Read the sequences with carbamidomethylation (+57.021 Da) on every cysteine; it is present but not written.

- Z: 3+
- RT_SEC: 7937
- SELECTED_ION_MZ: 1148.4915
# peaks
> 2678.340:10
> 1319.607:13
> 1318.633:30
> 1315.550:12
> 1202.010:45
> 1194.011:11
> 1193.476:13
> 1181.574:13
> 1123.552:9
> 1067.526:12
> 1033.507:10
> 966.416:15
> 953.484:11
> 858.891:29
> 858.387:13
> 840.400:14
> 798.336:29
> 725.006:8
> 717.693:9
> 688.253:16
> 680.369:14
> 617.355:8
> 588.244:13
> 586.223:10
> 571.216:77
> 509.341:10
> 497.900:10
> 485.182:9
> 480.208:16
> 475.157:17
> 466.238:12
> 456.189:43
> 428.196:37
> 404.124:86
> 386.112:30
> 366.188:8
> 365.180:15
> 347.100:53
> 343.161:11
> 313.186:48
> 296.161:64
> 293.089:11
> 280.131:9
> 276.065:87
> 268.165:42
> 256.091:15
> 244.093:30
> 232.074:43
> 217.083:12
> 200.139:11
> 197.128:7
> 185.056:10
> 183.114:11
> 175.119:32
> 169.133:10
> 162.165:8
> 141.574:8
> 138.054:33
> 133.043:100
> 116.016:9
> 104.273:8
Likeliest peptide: [Gln->pyro-Glu]-QLACDQVQDPVCDTDHMEHNNLCTLYQR
Estimated confidence: confident
Other candidates: none in contention
Modified residues: cyclisation to pyroglutamate on the N-terminus; Molecular formula: C140H215N43O51S4; Share of listed intensity explained: 57%; Backbone bonds with an ion: 15 of 27; Protein match: Reversion-inducing cysteine-rich protein with Kazal motifs (RECK, O95980); Position in protein: 713-740; Stretches of unproven order: Q1-A3, Q6-V7, Q8-D9, P10-D13, T14-D15, H16-E18, T24-L25, Y26-Q27
Labelled peaks: 133.04 is imm(C(cam)) | 404.12 is CDQ internal | 571.22 is b5 | 296.16 is b3 | 347.10 is ACD internal | 1202.01 is y19^2 | 456.19 is b4 | 268.17 is a3 | 428.20 is a4 | 175.12 is y1 | 1318.63 is y10 | 798.34 is b7 | 475.16 is ACDQ internal | 688.25 is PVCDTD internal | 966.42 is y15^2 | 840.40 is y6 | 680.37 is y5 | 1181.57 is y9 | 858.39 is y13^2 | 1067.53 is y8 | 466.24 is y3 | 953.48 is y7 | 343.16 is DQV internal | 485.18 is TDHM internal | 197.13 is a2

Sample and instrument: The sample was obtained from Homo sapiens. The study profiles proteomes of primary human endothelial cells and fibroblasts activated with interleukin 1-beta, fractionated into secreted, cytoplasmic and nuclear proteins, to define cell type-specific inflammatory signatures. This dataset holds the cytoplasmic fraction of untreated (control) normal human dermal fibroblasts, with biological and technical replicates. Cells fractionated into secreted, cytoplasmic and nuclear fractions; proteins digested for bottom-up data-dependent LC-MS/MS on a Q Exactive Orbitrap; MaxQuant label-free quantification. Protease for the digest: trypsin. Acquired with HCD fragmentation.